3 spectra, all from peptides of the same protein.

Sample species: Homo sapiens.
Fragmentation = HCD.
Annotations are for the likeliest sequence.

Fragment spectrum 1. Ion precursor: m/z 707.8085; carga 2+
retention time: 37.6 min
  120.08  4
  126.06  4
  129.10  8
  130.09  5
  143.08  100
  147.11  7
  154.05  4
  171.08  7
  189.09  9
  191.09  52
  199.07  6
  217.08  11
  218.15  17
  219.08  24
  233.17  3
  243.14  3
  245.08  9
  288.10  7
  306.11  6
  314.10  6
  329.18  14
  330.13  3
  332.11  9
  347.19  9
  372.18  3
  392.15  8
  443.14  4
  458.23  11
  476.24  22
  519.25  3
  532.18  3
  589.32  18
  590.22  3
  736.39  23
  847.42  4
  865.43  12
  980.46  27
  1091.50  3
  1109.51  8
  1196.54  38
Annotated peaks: 147.11 y1, 218.15 y2, 347.19 y3, 476.24 y4, 589.32 y5, 736.39 y6, 865.43 y7, 980.46 y8, 1109.51 y9, 1196.54 y10, 219.08 b2, 306.11 b3, 129.10 y1-H2O, 130.09 y1-NH3, 329.18 y3-H2O, 458.23 y4-H2O, 847.42 y7-H2O, 1091.50 y9-H2O, 288.10 b3-H2O, 532.18 b5-H2O, 191.09 a2, 189.09 int. SE-CO, 199.07 int. SE-H2O, 217.08 int. SE, 243.14 int. IE, 245.08 int. ED, 314.10 int. SED-H2O, 330.13 int. EEA, 332.11 int. SED, 372.18 int. IEE, 392.15 int. DEF, 519.25 int. EFIE, 120.08 immonium F
Peptide call: SMSEDEFIEEAK, confident

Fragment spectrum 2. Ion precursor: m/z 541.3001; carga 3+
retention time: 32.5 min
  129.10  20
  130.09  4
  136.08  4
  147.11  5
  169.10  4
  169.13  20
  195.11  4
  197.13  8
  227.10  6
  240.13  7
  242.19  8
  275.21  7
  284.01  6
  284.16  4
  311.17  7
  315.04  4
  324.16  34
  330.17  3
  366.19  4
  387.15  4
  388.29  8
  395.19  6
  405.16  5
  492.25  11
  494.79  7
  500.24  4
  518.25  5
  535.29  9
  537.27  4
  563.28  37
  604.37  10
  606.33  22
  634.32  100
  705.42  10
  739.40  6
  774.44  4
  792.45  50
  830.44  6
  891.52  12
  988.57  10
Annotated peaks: 147.11 y1, 275.21 y2, 388.29 y3, 604.37 y5, 705.42 y6, 792.45 y7, 891.52 y8, 988.57 y9, 494.79 y9 2+, 195.11 b2, 324.16 b3, 492.25 b5, 563.28 b6, 634.32 b7, 830.44 b9, 129.10 y1-H2O, 130.09 y1-NH3, 774.44 y7-H2O, 535.29 a6, 606.33 a7, 169.10 int. PA, 169.13 int. PV-CO, 197.13 int. PV, 227.10 int. PE, 240.13 int. PAA, 242.19 int. LK, 284.16 int. PVS, 311.17 int. PAAA, 330.17 int. SEL, 395.19 int. PEPA, 405.16 int. STSE, 537.27 int. PEPAAA
Peptide call: PPEPAAAPVSTSELKK, confident

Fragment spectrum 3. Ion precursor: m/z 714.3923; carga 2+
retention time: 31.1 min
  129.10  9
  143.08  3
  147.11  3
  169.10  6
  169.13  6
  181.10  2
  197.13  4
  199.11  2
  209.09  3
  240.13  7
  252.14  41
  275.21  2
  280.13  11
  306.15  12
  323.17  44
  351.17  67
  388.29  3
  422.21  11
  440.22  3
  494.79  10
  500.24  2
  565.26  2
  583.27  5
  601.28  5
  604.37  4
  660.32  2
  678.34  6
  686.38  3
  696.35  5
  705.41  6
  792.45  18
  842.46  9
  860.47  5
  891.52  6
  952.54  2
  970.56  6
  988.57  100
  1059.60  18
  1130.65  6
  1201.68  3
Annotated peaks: 147.11 y1, 275.21 y2, 388.29 y3, 604.37 y5, 705.41 y6, 792.45 y7, 891.52 y8, 988.57 y9, 494.79 y9 2+, 1059.60 y10, 1130.65 y11, 1201.68 y12, 440.22 b5, 129.10 y1-H2O, 970.56 y9-H2O, 209.09 b2-H2O, 280.13 b3-H2O, 351.17 b4-H2O, 422.21 b5-H2O, 199.11 a2, 143.08 int. AA, 169.10 int. PA, 169.13 int. PV-CO, 197.13 int. PV, 240.13 int. PAA, 601.28 int. PVSTSE
Peptide call: EPAAAPVSTSELKK, confident

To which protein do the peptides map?
Tyrosine-protein kinase BTK (BTK, Q06187).

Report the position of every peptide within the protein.
PPEPAAAPVSTSELKK (203-218), EPAAAPVSTSELKK (205-218), SMSEDEFIEEAK (436-447).

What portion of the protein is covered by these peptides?
Coverage by residue: 28 of 659 (4%).